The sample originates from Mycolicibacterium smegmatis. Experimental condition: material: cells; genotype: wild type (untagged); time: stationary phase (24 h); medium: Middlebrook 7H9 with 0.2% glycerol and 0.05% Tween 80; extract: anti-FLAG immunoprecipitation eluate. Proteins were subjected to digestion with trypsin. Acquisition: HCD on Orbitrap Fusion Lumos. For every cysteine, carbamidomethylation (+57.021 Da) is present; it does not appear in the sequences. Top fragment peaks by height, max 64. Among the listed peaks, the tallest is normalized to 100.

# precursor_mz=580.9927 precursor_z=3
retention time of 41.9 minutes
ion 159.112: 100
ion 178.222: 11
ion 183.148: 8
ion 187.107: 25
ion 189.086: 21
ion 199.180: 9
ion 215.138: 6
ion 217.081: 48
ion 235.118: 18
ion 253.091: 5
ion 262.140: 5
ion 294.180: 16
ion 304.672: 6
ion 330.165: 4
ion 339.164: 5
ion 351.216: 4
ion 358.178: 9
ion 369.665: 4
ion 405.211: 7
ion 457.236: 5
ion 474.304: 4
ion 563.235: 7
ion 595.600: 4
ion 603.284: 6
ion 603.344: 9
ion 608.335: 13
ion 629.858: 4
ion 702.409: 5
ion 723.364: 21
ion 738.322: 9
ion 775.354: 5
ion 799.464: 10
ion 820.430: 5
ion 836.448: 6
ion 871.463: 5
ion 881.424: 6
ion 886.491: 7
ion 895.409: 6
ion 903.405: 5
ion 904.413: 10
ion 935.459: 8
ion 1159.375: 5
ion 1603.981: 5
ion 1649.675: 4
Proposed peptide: IGDGKVWVSPVETVVR
Confidence in the match: good
Molecular formula: C79H129N21O23
Calculated monoisotopic mass: 1739.9570 Da
Error: -0.4 ppm
Explained intensity: 7%
Bonds covered: 5 of 15
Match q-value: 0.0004
Protein: Nitrogen regulatory protein P-II (MSMEG_2426, A0QV28)
Location: 86-101
Protein's organism: Mycolicibacterium smegmatis
Order not shown by the fragments: I1-V8, T13-R16
Assignments:
ion 159.112: 100 [?]
ion 178.222: 11 [?]
ion 183.148: 8 [?]
ion 187.107: 25 [?]
ion 189.086: 21 [?]
ion 199.180: 9 [?]
ion 215.138: 6 [?]
ion 217.081: 48 [?]
ion 235.118: 18 [?]
ion 253.091: 5 [?]
ion 262.140: 5 [?]
ion 294.180: 16 [?]
ion 304.672: 6 [?]
ion 330.165: 4 [?]
ion 339.164: 5 [?]
ion 351.216: 4 [?]
ion 358.178: 9 [?]
ion 369.665: 4 [?]
ion 405.211: 7 [?]
ion 457.236: 5 [?]
ion 474.304: 4 [y4]
ion 563.235: 7 [?]
ion 595.600: 4 [?]
ion 603.284: 6 [?]
ion 603.344: 9 [y5]
ion 608.335: 13 [?]
ion 629.858: 4 [?]
ion 702.409: 5 [y6]
ion 723.364: 21 [?]
ion 738.322: 9 [?]
ion 775.354: 5 [?]
ion 799.464: 10 [y7]
ion 820.430: 5 [?]
ion 836.448: 6 [?]
ion 871.463: 5 [?]
ion 881.424: 6 [?]
ion 886.491: 7 [y8]
ion 895.409: 6 [?]
ion 903.405: 5 [?]
ion 904.413: 10 [?]
ion 935.459: 8 [?]
ion 1159.375: 5 [?]
ion 1603.981: 5 [?]
ion 1649.675: 4 [?]